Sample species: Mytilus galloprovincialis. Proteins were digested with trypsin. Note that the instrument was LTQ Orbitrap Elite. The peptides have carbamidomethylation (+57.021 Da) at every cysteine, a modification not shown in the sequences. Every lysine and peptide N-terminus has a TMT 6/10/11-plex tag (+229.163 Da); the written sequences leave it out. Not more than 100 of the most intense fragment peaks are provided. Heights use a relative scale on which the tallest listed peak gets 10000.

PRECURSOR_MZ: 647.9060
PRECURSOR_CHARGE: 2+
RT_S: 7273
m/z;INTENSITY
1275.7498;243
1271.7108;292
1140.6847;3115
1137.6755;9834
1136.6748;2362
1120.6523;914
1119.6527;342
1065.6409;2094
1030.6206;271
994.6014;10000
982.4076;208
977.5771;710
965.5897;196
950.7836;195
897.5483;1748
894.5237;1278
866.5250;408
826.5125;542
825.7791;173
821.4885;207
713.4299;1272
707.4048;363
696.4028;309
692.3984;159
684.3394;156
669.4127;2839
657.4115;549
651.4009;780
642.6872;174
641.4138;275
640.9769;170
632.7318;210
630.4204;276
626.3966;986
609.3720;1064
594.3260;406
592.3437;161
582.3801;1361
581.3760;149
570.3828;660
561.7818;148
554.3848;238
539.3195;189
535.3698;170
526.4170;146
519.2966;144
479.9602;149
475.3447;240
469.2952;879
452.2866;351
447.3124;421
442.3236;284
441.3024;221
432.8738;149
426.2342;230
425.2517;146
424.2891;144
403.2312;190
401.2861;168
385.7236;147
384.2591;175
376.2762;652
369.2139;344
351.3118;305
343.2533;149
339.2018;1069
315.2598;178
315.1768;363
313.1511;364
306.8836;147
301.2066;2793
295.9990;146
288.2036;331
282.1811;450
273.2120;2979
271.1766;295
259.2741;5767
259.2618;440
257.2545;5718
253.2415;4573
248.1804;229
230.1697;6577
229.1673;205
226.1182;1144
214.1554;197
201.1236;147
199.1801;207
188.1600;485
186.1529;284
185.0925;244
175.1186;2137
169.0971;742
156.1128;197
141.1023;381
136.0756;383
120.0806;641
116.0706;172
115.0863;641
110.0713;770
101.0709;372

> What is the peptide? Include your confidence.
APALSPQLLR (very strong)

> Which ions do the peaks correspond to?
immonium Q at 101.07, y1 at 175.12, whole tag at 230.17, y2-NH3 at 271.18, a1 at 273.21, internal PAL at 282.18, y2 at 288.20, b1 at 301.21, internal SPQ at 313.15, internal PQL at 339.20, internal PALS at 369.21, y3-NH3 at 384.26, y3 at 401.29, internal LSPQ at 426.23, a3 at 441.30, internal PQLL at 452.29, b3 at 469.30, a4 at 554.38, b4 at 582.38, internal PALSPQ at 594.33, y5-NH3 at 609.37, y5 at 626.40, a5 at 641.41, b5-H2O at 651.40, b5 at 669.41, y6-NH3 at 696.40, y6 at 713.43, y7 at 826.51, a7 at 866.53, b7 at 894.52, y8 at 897.55, y9-NH3 at 977.58, y9 at 994.60

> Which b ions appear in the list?
b1, b3, b4, b5 and b7.

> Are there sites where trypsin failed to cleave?
There are none.